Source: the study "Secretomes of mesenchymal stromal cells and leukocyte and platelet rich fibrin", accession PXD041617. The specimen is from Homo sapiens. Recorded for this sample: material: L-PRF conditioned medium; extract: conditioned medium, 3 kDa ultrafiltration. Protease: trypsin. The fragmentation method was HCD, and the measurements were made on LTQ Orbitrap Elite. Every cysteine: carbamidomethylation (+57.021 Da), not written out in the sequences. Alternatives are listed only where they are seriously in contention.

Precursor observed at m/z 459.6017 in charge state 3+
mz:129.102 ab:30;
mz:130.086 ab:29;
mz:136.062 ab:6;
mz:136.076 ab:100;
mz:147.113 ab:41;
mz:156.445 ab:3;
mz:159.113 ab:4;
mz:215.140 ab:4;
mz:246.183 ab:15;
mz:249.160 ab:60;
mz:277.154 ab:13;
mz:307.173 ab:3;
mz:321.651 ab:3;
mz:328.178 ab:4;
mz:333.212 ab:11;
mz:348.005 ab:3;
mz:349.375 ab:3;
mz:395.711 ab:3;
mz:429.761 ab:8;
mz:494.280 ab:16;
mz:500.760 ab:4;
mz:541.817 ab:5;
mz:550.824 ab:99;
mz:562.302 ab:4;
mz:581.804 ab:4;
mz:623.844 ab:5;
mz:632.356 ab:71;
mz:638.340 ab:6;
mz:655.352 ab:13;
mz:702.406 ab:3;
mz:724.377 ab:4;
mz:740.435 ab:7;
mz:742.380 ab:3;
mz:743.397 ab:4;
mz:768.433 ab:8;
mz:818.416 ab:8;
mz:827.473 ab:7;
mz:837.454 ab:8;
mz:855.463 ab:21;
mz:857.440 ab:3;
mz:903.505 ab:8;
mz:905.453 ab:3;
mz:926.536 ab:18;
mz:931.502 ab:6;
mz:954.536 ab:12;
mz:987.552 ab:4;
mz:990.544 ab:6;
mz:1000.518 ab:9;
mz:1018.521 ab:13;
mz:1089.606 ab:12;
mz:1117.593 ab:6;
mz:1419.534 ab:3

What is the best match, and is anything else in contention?
* LYLERAGQLSVK | almost certain, 99%

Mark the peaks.
147.11: y(1), 246.18: y(2), 333.21: y(3), 702.41: y(7), 429.76: y(8)++, 987.55: y(9), 494.28: y(9)++, 550.82: y(10)++, 632.36: y(11)++, 277.15: b(2), 931.50: b(8), 129.10: y(1)-H2O, 130.09: y(1)-NH3, 215.14: y(4)-NH3++, 541.82: y(10)-H2O++, 623.84: y(11)-NH3++, 249.16: a(2), 903.51: a(8), 562.30: internal-YLER, 136.08: imm(Y)

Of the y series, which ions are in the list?
y1, y2, y3, y7, y8, y9, y10 and y11.

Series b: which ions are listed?
b2 and b8.